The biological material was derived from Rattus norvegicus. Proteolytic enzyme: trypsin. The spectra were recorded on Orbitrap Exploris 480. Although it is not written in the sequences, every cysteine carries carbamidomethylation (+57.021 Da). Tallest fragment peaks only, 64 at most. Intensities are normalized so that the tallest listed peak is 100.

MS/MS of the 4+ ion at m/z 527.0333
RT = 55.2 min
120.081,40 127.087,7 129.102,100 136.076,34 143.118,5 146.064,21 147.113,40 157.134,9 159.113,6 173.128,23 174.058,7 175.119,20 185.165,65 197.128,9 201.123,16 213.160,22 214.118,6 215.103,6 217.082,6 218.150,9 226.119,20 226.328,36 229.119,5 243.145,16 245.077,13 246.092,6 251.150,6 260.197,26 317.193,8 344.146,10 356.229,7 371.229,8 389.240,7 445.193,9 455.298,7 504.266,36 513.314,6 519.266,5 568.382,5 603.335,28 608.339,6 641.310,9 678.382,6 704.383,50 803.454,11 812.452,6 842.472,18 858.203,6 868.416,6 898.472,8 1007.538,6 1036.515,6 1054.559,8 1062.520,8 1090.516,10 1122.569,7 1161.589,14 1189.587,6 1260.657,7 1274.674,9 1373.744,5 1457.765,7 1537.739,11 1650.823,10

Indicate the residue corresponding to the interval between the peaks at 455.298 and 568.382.
Spacing 113.084 -> leucine or isoleucine (L/I), residue mass 113.084.

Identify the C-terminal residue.
Lysine, written K.

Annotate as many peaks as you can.
y1 at 147.11, y2 at 260.20, y3 at 389.24, y4 at 504.27, y5 at 603.34, y6 at 704.38, y7 at 803.45, y9 at 1007.54, y10 at 1122.57, y14 at 1537.74, y15 at 1650.82, b2 at 213.16, b4 at 455.30, b5 at 568.38, y1-H2O at 129.10, y3-H2O at 371.23, a2 at 185.17, internal VDE at 344.15, internal NKI at 356.23, internal TVDE at 445.19, immonium F at 120.08

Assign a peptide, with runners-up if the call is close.
IVNKIDGDKDGFVTVDELK
How sure: confident, 99%

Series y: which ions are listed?
y1, y2, y3, y4, y5, y6, y7, y9, y10, y14 and y15.

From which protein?
Calumenin (Calu, G3V6S3), residues 76 to 94.